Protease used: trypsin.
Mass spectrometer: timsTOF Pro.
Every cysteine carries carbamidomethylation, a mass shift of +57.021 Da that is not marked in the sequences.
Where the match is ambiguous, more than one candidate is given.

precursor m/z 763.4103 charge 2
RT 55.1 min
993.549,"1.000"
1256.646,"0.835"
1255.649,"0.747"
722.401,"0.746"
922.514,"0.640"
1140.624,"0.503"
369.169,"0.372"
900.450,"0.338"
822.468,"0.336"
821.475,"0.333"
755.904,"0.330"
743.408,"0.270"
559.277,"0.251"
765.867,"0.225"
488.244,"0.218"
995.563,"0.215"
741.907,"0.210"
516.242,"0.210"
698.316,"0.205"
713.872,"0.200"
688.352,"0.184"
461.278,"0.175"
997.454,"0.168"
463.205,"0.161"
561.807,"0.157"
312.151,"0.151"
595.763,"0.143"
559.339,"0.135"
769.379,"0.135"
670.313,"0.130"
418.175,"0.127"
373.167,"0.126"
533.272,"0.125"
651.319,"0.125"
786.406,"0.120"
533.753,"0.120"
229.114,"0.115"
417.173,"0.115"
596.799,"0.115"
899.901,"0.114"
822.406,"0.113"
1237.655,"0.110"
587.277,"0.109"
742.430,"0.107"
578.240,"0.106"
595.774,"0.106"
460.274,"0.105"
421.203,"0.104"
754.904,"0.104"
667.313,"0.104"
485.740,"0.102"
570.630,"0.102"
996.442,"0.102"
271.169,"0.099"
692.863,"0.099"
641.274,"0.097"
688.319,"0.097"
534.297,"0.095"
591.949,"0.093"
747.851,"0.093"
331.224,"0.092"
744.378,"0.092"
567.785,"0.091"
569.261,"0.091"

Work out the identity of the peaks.
460.274 (y4), 559.339 (y5 +V), 722.401 (y6 +Y), 821.475 (y7 +V), 922.514 (y8 +T), 993.549 (y9 +A), 1140.624 (y10 +F), 1255.649 (y11 +D), 713.872 (y12^2 +K[Carbamyl]), 533.272 (b4), 561.807 (y10-H2O^2), 1237.655 (y11-H2O), 369.169 (b3-NH3), 516.242 (b4-NH3), 587.277 (b5-NH3), 688.319 (b6-NH3), 786.406 (b7-H2O), 754.904 (parent-NH3^2), 229.114 (int. VE), 1256.646 (y11 isotope)

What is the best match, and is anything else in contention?
VK[Carbamyl]DFATVYVEAIK
Estimated probability: 0.90

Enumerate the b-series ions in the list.
b4.

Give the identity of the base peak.
That peak, m/z 993.549, is y9: the last 9 residues (ATVYVEAIK), charge 1+.

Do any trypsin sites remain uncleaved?
Zero missed sites.

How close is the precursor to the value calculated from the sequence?
The m/z should be 763.4167 in theory, so the error is -8.3 ppm.